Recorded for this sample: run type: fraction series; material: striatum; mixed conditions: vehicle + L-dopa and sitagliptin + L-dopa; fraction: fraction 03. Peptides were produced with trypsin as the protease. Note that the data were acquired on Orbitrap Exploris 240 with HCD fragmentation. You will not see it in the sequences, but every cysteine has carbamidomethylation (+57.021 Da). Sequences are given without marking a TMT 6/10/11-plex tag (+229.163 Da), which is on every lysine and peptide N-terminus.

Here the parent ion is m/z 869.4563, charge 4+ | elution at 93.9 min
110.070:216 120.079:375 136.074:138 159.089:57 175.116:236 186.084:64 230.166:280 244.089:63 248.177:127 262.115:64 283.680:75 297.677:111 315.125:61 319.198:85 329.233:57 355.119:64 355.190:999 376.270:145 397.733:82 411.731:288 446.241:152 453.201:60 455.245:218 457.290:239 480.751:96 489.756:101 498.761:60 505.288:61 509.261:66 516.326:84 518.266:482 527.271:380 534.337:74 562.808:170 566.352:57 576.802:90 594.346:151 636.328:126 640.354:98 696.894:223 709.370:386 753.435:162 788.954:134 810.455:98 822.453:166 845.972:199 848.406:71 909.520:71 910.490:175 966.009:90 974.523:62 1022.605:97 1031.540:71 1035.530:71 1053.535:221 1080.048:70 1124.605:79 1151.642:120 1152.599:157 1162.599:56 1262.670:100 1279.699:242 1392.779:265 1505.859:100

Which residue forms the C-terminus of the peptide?
Arginine (R).

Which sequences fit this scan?
VQHDLSSGVFNNQENAIIQEIVKYDR
Confidence: 0.99

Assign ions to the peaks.
- 175.116: y1
- 453.201: y3
- 810.455: y4
- 909.520: y5
- 1022.605: y6
- 1151.642: y7
- 1279.699: y8
- 640.354: y8²⁺
- 1392.779: y9
- 696.894: y9²⁺
- 1505.859: y10
- 753.435: y10²⁺
- 788.954: y11²⁺
- 845.972: y12²⁺
- 910.490: y13²⁺
- 974.523: y14²⁺
- 1031.540: y15²⁺
- 329.233: b1
- 457.290: b2
- 594.346: b3
- 297.677: b3²⁺
- 709.370: b4
- 355.190: b4²⁺
- 822.453: b5
- 411.731: b5²⁺
- 455.245: b6²⁺
- 498.761: b7²⁺
- 1053.535: b8
- 527.271: b8²⁺
- 1152.599: b9
- 576.802: b9²⁺
- 1262.670: y8-NH3
- 966.009: y14-NH3²⁺
- 1080.048: y16-NH3²⁺
- 446.241: b6-H2O²⁺
- 489.756: b7-H2O²⁺
- 1035.530: b8-H2O
- 518.266: b8-H2O²⁺
- 566.352: a3
- 1124.605: a9
- 186.084: internal-NA
- 244.089: internal-EN
- 262.115: internal-FN
- 315.125: internal-ENA
- 110.070: imm. H
- 120.079: imm. F
- 136.074: imm. Y
- 230.166: intact tag

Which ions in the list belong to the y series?
y1, y3, y4, y5, y6, y7, y8, y9, y10, y11, y12, y13, y14 and y15.

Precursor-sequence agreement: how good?
m/z (calc) = 869.4650; error = -10.0 ppm.

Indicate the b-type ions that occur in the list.
b1, b2, b3, b4, b5, b6, b7, b8 and b9.

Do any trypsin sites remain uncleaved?
Count: 1. Location: after K23.